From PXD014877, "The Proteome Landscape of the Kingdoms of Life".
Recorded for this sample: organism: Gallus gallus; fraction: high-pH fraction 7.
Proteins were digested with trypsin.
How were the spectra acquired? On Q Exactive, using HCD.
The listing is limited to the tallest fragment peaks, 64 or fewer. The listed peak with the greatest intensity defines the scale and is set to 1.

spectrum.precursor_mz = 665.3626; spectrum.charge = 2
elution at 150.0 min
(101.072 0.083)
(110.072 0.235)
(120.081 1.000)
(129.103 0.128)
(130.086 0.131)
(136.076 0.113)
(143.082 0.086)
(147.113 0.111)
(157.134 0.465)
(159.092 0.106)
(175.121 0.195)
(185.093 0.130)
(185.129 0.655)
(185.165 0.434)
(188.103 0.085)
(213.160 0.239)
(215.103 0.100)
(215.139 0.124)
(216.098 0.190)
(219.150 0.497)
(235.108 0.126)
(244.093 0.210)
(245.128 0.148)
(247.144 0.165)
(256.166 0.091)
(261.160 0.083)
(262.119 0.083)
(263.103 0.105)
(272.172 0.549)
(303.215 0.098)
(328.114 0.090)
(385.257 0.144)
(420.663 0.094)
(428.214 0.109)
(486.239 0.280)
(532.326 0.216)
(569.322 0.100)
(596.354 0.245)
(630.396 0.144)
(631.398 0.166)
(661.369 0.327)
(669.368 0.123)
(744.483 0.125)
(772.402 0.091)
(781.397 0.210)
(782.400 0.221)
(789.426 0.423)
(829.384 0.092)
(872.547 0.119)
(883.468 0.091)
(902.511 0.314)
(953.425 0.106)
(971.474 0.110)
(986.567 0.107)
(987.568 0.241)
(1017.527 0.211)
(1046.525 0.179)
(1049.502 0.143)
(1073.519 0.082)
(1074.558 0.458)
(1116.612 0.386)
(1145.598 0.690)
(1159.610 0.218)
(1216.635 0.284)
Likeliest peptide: IAAGDLQEFIPR
Assignment confidence: 99%
Mods: none | Error: +1.4 ppm | Intensity explained: 47% | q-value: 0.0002 | From protein: Anaphase-promoting complex subunit 1 (ANAPC1, A0A8V0ZB40) | Observed mass: 1328.711 Da | Specificity: one end was not made by the enzyme
Marked peaks:
| m/z | ion |
|---|---|
| 120.081 | imm(F) |
| 1145.598 | y10 |
| 185.129 | b2 |
| 272.172 | y2 |
| 157.134 | a2 |
| 1074.558 | y9 |
| 789.426 | y6 |
| 661.369 | y5 |
| 902.511 | y7 |
| 1216.635 | y11 |
| 532.326 | y4 |
| 244.093 | AGD internal |
| 175.121 | y1 |
| 385.257 | y3 |
| 428.214 | b5 |
| 772.402 | y6-17 |
| 256.166 | b3 |
| 143.082 | AA internal |
| 101.072 | imm(Q) |
| 261.160 | FI internal |